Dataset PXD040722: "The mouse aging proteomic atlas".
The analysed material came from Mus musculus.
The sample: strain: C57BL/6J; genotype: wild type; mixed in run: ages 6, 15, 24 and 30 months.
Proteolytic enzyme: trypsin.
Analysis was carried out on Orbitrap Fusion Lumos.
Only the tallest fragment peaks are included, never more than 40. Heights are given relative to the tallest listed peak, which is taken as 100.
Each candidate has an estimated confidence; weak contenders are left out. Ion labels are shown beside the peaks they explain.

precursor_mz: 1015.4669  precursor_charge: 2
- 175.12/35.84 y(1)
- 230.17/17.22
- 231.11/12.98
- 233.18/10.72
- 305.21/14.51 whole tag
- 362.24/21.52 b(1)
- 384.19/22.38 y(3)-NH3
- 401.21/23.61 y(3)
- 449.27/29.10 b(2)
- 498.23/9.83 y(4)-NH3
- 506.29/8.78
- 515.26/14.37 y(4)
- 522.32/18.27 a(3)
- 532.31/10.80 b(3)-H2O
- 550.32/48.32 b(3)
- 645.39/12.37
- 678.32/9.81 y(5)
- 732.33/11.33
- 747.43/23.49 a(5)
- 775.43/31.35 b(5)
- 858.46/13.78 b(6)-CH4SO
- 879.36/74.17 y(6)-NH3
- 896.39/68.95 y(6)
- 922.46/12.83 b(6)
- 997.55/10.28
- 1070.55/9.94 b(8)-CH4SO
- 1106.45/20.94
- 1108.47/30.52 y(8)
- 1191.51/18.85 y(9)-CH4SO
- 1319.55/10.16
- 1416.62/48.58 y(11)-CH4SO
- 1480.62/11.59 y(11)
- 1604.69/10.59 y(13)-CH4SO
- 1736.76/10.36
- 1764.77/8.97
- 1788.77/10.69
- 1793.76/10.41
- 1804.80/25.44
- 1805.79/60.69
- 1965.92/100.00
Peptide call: [+304.2071]-GSTPQM[+15.9949]PDW[+31.9898]YNPER (90%)
Elemental formula: C81[13C]7H129N21[15N]2O30S; Theoretical neutral mass: 2028.9172 Da; Error: +1.0 ppm; Backbone bonds with an ion: 10 of 13; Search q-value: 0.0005; From protein: Lymphocyte antigen 75 (Ly75, Q60767); Order taken from the database: P4-Q5, P7-D8, P12-E13